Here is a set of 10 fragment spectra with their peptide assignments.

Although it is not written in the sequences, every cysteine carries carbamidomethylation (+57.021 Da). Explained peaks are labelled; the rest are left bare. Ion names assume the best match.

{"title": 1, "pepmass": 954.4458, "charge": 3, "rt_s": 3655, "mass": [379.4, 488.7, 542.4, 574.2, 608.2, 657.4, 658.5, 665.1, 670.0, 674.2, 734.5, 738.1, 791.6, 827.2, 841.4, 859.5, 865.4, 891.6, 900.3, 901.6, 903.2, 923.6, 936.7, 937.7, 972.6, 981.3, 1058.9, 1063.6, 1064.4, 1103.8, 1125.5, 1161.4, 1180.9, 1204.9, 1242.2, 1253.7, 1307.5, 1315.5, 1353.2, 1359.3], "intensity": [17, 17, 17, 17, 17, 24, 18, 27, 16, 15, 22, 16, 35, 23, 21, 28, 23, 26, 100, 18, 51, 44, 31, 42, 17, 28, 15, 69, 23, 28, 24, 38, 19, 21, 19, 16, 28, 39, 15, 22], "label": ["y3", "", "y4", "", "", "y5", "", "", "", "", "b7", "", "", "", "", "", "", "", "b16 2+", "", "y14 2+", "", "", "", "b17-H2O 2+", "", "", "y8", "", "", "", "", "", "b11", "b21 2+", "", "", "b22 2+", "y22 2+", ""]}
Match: GVLPETHLPLFM[Oxidation]NDAFYDQDYFGR 0.90
Monoisotopic mass: 2860.3167 Da
Cleavages seen: 9 of 23
Measured neutral mass: 2860.316 Da

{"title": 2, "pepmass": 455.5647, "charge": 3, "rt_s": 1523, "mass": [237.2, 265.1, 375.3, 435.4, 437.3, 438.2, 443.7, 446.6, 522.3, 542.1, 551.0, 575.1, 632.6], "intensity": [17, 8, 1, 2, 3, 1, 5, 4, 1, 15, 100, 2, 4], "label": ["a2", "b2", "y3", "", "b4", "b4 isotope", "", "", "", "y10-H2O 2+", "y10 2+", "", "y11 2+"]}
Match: TYGDTTHTLISR 0.90
Monoisotopic mass: 1363.6732 Da
Cleavages seen: 4 of 11
Measured neutral mass: 1363.672 Da

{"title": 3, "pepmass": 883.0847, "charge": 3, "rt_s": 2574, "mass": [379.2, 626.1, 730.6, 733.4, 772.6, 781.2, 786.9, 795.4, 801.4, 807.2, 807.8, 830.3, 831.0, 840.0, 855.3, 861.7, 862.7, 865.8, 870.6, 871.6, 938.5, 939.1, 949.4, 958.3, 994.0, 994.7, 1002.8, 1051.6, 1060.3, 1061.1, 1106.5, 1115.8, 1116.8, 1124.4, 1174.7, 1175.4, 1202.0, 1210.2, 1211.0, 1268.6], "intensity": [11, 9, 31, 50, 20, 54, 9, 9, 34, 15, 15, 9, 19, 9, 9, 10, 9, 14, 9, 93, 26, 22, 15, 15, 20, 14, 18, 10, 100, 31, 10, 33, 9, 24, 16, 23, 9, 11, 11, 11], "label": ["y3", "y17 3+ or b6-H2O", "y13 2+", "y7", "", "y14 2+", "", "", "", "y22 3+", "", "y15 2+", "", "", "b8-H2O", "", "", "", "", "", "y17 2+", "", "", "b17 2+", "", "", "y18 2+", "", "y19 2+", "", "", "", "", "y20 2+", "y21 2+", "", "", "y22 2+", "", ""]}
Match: IDATQDQTDVTSFNHLQPAADGFR 0.99
Monoisotopic mass: 2646.2310 Da
Cleavages seen: 11 of 23
Measured neutral mass: 2646.232 Da

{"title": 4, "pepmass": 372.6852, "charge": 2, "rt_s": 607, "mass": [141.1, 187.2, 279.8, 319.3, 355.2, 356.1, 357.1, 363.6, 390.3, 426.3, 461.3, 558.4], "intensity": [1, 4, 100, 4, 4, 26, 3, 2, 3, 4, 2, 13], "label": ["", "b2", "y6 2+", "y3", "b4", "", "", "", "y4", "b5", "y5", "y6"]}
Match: ADPAAGSR 0.99
Monoisotopic mass: 743.3562 Da
Cleavages seen: 4 of 7
Measured neutral mass: 743.356 Da

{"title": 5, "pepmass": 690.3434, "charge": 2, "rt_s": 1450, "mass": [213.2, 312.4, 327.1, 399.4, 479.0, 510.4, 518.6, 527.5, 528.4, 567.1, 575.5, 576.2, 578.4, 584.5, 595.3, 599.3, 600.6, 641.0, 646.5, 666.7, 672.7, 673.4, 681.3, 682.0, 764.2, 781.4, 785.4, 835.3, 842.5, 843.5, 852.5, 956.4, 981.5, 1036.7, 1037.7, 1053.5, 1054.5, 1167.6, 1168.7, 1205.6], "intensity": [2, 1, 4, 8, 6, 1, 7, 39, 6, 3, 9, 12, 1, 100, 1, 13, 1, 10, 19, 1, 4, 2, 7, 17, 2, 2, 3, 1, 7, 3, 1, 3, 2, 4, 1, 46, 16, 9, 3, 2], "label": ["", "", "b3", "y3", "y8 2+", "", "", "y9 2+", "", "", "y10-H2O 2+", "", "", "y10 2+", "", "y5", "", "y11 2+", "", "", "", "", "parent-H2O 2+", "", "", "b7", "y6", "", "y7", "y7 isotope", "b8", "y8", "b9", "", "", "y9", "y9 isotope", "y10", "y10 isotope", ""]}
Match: VINPNGWAESHR 0.99
Monoisotopic mass: 1378.6742 Da
Cleavages seen: 9 of 11
Measured neutral mass: 1378.672 Da

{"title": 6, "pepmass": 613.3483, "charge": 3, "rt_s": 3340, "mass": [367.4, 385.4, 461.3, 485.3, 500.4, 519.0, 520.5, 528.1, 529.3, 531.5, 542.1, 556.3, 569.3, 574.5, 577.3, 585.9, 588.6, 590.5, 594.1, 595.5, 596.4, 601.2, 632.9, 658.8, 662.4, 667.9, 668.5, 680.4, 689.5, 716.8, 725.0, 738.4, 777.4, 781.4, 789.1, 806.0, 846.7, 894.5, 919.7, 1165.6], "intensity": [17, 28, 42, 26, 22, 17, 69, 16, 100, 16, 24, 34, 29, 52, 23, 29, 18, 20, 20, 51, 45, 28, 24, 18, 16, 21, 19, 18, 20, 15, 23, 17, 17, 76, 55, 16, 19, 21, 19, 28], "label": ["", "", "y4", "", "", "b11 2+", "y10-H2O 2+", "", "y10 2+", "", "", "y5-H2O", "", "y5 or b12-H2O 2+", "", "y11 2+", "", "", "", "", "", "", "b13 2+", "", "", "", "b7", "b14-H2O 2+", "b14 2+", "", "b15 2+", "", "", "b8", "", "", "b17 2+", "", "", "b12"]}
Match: IGVDGILIPTGEVLANEK 0.90
Monoisotopic mass: 1837.0197 Da
Cleavages seen: 8 of 17
Measured neutral mass: 1837.023 Da

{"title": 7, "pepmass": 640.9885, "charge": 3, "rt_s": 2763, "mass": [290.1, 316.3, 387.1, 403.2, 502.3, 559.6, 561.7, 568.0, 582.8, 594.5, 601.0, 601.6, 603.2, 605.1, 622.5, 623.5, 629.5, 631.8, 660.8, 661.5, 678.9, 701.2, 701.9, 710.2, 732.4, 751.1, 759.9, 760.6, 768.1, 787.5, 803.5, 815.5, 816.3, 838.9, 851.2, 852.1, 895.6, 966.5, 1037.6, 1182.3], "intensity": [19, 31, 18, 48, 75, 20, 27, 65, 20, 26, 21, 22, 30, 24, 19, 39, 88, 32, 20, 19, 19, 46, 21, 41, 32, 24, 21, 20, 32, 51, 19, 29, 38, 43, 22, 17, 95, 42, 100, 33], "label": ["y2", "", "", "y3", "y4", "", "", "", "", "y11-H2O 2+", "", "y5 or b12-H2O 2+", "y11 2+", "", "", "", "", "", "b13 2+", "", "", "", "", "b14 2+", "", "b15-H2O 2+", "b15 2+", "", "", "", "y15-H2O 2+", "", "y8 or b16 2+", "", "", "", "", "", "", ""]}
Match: ILAAFEACNDGGTVVLDR 0.90
Monoisotopic mass: 1919.9411 Da
Cleavages seen: 5 of 17
Measured neutral mass: 1919.944 Da

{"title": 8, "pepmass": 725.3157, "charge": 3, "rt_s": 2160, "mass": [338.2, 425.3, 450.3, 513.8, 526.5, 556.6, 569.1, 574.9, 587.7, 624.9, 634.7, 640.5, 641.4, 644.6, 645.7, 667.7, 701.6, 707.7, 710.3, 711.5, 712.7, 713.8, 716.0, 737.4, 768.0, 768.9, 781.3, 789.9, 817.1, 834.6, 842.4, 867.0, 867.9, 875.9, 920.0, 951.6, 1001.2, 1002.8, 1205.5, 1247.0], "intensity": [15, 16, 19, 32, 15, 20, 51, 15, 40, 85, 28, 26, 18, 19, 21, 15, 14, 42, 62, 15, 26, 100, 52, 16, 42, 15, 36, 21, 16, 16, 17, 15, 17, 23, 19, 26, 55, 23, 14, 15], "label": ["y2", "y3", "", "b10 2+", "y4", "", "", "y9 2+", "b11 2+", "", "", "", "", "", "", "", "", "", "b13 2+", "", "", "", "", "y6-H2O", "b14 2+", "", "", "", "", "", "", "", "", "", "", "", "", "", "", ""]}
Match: ANAHQGNYAVFDMDNTSYR 0.90
Monoisotopic mass: 2172.9283 Da
Cleavages seen: 7 of 18
Measured neutral mass: 2172.925 Da

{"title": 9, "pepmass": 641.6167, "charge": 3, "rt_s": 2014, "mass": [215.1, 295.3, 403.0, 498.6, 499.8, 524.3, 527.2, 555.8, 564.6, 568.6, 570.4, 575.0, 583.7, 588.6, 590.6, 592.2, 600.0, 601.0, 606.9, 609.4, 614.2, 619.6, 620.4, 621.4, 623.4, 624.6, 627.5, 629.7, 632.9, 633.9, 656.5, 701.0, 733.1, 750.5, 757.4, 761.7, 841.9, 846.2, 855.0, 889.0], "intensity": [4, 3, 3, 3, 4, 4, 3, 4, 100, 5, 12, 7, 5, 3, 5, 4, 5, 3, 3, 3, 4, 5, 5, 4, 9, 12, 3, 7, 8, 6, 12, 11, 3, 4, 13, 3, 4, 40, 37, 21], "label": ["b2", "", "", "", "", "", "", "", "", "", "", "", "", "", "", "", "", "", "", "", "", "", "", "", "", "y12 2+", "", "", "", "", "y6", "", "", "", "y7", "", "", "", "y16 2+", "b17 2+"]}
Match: DVPFCGGDCSATGNPQLK 0.90
Monoisotopic mass: 1921.8298 Da
Cleavages seen: 5 of 17
Measured neutral mass: 1921.828 Da

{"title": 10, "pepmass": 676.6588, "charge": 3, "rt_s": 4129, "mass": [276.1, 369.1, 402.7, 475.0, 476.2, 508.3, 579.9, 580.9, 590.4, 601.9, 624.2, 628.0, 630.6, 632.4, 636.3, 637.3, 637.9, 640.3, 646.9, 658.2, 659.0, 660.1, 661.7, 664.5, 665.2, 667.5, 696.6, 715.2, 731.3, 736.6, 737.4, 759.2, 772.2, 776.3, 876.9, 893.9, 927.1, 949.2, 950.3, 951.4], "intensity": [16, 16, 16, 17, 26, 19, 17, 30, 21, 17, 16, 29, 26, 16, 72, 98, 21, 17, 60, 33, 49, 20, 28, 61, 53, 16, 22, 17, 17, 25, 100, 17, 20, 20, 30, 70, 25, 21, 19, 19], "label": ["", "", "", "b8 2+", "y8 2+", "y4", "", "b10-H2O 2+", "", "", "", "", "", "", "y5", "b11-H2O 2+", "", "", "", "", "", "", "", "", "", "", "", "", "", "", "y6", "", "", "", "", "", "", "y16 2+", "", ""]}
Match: MSLIMSWVETITQEM[Oxidation]GR 0.90
Monoisotopic mass: 2026.9526 Da
Cleavages seen: 6 of 16
Measured neutral mass: 2026.955 Da

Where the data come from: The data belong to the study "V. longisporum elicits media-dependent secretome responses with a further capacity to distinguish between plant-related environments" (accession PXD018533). The origin of the sample is Verticillium longisporum. Experimental condition: strain: Vl43; material: culture supernatant (exoproteome); medium: simulated xylem medium; time: 4 days in test medium after 4 days pre-culture. Proteolysis: trypsin. Acquisition: CID on LTQ Orbitrap Velos. Fragment masses are of low resolution, good to about 0.5 m/z.